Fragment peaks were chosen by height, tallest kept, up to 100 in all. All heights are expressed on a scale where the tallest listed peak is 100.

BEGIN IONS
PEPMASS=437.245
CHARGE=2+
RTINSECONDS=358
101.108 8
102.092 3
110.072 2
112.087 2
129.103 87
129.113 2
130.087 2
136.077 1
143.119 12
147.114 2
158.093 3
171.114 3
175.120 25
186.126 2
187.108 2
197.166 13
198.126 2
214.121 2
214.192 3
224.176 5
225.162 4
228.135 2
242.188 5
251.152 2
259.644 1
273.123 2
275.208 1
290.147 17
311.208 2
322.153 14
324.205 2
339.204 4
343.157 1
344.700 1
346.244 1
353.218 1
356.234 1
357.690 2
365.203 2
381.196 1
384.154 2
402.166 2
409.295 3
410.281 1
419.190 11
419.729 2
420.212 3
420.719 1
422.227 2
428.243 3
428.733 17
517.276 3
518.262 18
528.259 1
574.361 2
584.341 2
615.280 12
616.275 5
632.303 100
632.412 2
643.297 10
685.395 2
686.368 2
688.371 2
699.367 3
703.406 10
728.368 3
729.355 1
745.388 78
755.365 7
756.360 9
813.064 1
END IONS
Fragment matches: a1 101.108; R-NH3 immonium 112.087; R immonium 129.113; y1-NH3 158.093; y1 175.120; internal-NV-CO 186.126; internal-NV 214.121; a2 214.192; b2-H2O 224.176; b2-NH3 225.162; internal-LN 228.135; b2 242.188; y2-NH3 273.123; y2 290.147; b3-NH3 339.204; b3 356.234; y3-NH3 402.166; y3 419.190; precursor-H2O²⁺ 428.243; precursor-NH3²⁺ 428.733; y4 518.262; b5 584.341; y5-NH3 615.280; y5 632.303; b6 699.367; y6-NH3 728.368; y6 745.388
Match: KLNVEDR (confident, 99%)
Modified residues: none; Explained intensity: 59%; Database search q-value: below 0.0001; Protein match: Stage 0 sporulation protein A homolog (DEACI_2521, A0A8S0WZ89); Protein positions: 190-196; Taxon: Acididesulfobacillus acetoxydans; Stretches of unproven order: none

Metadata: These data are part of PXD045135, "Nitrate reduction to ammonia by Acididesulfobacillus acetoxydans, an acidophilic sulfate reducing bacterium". The sample material stems from Acididesulfobacillus acetoxydans. The sample: strain: DSM 29876; material: cells; medium: anoxic basal medium with glycerol and yeast extract; time: mid-exponential phase; treatment: nitrate as electron acceptor (20 mM nitrate). Digestion was done with trypsin. The fragmentation method was HCD, and the measurements were made on Orbitrap Exploris 480.